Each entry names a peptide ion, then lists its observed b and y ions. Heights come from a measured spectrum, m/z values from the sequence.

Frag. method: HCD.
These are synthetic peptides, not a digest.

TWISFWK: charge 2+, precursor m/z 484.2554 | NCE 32
147.113	8	y1
288.134	55	b2
333.192	40	y2
433.732	1	y6++
480.261	16	y3
567.293	46	y4
680.377	100	y5
866.456	10	y6

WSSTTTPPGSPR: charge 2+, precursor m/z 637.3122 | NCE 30
272.172	4	y2
274.119	11	b2
305.669	10	y6++
361.151	2	b3
513.278	9	y5
610.331	100	y6
711.378	24	y7
812.426	21	y8
913.474	13	y9
1000.506	30	y10
1087.538	16	y11

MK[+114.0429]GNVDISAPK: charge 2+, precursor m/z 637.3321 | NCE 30
147.113	8	y1
244.166	69	y2
315.203	11	y3
374.186	19	b2
402.235	18	y4
431.207	3	b3
515.319	15	y5
545.250	2	b4
571.812	31	y10++
630.346	14	y6
644.318	5	b5
729.414	8	y7
759.345	7	b6
843.457	10	y8
872.429	4	b7
900.479	100	y9
1030.499	7	b9
1142.616	7	y10

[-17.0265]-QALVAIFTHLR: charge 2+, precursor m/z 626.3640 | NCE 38
175.119	26	y1
183.076	2	b2
288.203	12	y2
296.160	36	b3
337.193	8	y5++
393.735	5	y6++
395.229	75	b4
425.262	18	y3
429.253	4	y7++
466.266	27	b5
478.787	1	y8++
526.310	36	y4
579.350	2	b6
673.378	98	y5
786.462	59	y6
857.499	100	y7
956.568	14	y8

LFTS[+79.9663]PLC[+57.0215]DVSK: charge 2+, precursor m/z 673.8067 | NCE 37
147.113	50	y1
234.145	57	y2
261.160	55	b2
333.213	29	y3
409.707	17	y7++
448.240	27	y4
608.271	81	y5
721.355	44	y6
818.408	100	y7
985.406	6	y8
1086.454	6	y9

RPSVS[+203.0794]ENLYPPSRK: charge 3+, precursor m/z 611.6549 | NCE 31
292.679	28	y5++
374.211	4	y6++
487.233	2	b7++
487.299	14	y4
543.775	9	b8++
584.352	100	y5
747.415	16	y6
859.416	4	b6
860.499	1	y7
973.458	29	b7
1086.543	35	b8
1249.606	9	b9

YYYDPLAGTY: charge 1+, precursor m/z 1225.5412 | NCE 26
327.134	12	b2
411.187	4	y4
490.197	3	b3
524.271	1	y5
605.224	21	b4
621.324	100	y6
702.277	10	b5
736.351	13	y7
815.361	23	b6
886.398	57	b7
899.415	4	y8
943.420	18	b8
1044.467	20	b9

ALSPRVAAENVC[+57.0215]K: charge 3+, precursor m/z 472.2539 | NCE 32
147.113	10	y1
185.128	18	b2
272.160	2	b3
307.143	33	y2
406.212	5	y3
520.255	8	y4
523.774	2	y9++
572.301	28	y10++
615.817	100	y11++
649.297	4	y5
672.359	12	y12++
695.420	2	b7
720.334	4	y6
791.372	2	y7
890.440	2	y8

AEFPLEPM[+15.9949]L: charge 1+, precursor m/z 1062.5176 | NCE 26
279.137	5	y2
348.155	3	b3
376.190	100	y3
445.208	2	b4
505.233	5	y4
558.292	3	b5
687.335	31	b6
715.370	30	y6
862.438	12	y7
931.423	2	b8

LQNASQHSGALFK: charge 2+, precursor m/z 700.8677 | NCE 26
147.113	26	y1
242.150	70	b2
294.181	38	y2
356.193	24	b3
407.265	11	y3
427.230	18	b4
478.302	3	y4
497.739	3	b10++
514.262	4	b5
523.275	2	y10++
535.324	13	y5
554.281	9	b11++
580.296	78	y11++
622.356	27	y6
627.815	8	b12++
642.321	8	b6
644.326	39	y12++
759.415	43	y7
779.379	16	b7
866.411	16	b8
887.473	17	y8
974.505	65	y9
994.470	18	b10
1045.542	29	y10
1107.554	35	b11
1159.585	100	y11
1254.623	15	b12

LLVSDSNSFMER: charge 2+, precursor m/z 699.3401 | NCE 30
175.119	8	y1
227.175	71	b2
304.162	3	y2
326.244	5	b3
435.202	5	y3
582.270	5	y4
586.256	3	y10++
669.302	10	y5
783.345	10	y6
870.377	33	y7
985.404	28	y8
1072.436	100	y9
1171.505	72	y10
1284.589	4	y11

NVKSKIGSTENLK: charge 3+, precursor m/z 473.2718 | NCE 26
147.113	5	y1
260.197	2	y2
279.174	20	b5++
302.669	6	y5++
335.716	30	b6++
346.185	8	y6++
364.227	13	b7++
374.240	4	y3
374.695	4	y7++
407.743	7	b8++
431.237	7	y8++
458.267	4	b9++
503.282	13	y4
522.788	1	b10++
538.801	3	y10++
557.341	36	b5
579.809	2	b11++
602.848	1	y11++
604.330	27	y5
636.351	2	b12++
652.383	20	y12++
670.425	18	b6
691.362	30	y6
727.446	5	b7
748.384	100	y7
814.478	2	b8
861.468	18	y8